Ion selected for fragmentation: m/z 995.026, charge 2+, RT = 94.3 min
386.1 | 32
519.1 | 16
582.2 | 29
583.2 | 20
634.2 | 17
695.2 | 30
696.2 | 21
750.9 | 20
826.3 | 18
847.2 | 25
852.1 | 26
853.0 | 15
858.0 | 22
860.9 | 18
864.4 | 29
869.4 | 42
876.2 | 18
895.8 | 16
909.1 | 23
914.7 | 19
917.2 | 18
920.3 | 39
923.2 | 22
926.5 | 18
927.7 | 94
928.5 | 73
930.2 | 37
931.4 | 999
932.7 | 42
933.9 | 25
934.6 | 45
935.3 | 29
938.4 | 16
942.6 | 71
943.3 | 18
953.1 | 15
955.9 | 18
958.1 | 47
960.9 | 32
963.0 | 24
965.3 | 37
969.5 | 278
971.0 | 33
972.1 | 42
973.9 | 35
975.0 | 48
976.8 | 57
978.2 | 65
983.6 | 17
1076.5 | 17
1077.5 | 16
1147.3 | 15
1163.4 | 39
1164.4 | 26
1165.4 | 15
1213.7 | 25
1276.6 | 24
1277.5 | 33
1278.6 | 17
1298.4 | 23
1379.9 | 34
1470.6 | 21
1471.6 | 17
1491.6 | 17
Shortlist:
1) [+57.0215]-NDVLTLLSSINKDWWK [0.35]
2) anything else [0.65]
Observed mass: 1988.037 Da
Ions assigned:
mz,ion
386.1,b3
852.1,y14++
1276.6,y10
1470.6,b13
1471.6,b13 iso1

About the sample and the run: Enzymatic digestion was performed using trypsin. Fragmentation mode: CID. Fragment masses are of low resolution, good to about 0.5 m/z.